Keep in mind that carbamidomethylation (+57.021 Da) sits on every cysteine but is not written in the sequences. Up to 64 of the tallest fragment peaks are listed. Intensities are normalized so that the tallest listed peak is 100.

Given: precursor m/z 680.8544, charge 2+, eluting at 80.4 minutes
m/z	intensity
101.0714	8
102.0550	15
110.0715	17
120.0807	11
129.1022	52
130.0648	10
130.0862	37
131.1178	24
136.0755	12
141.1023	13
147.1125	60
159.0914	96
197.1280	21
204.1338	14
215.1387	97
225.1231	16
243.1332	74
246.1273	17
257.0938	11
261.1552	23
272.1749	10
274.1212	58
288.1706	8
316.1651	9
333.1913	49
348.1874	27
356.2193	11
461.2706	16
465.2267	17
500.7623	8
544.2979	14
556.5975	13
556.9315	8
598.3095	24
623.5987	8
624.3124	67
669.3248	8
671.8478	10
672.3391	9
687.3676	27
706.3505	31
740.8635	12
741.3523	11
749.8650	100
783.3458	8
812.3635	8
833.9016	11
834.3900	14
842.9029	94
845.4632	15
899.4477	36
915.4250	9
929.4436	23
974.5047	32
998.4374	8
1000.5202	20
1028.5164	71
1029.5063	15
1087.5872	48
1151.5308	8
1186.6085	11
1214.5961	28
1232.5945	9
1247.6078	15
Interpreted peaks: 147.1125 [y1+ +K], 333.1913 [y2+ +W], 845.4632 [y6+], 974.5047 [y7+ +E], 1087.5872 [y8+ +I], 544.2979 [y8++], 1247.6078 [y9+ +C], 624.3124 [y9++], 274.1212 [b2+ +IC], 929.4436 [b7+], 465.2267 [b7++], 1028.5164 [b8+ +V], 1214.5961 [b9+ +W], 129.1022 [y1-H2O+], 130.0862 [y1-NH3+], 316.1651 [y2-NH3+], 246.1273 [a2+], 1000.5202 [a8+], 1186.6085 [a9+], 671.8478 [precursor-H2O++], 672.3391 [precursor-NH3++], 101.0714 [imm Q], 102.0550 [imm E], 159.0914 [imm W]
Proposed peptide: ICIEQREVWK 99%
Chemical formula: C60H97N17O17S
Precursor error: -2.0 ppm
Explained intensity: 47%
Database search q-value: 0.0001
Protein match: Rabphilin-3A (RPH3A, Q9Y2J0)
Residues: 142-151
Species: Homo sapiens
Precursor neutral mass: 1359.694 Da
Residues whose order the peaks leave open: Q5-E7
Further peaks fit a co-eluting peptide: ELLWSSEHRSQPELSGGK [z=3] - 204.1338 [y2+], 243.1332 [b2+], 261.1552 [y3+], 348.1874 [y4+], 356.2193 [b3+], 461.2706 [y5+], 687.3676 [y7+]

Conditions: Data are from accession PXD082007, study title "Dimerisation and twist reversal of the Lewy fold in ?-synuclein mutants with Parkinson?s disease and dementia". Material from Homo sapiens was analysed. Recorded for this sample: material: brain; extract: sarkosyl-insoluble fraction; method: label-free LC-MS/MS, Q Exactive Plus. The protein sample was treated with trypsin for digestion. Method used for fragmentation: HCD.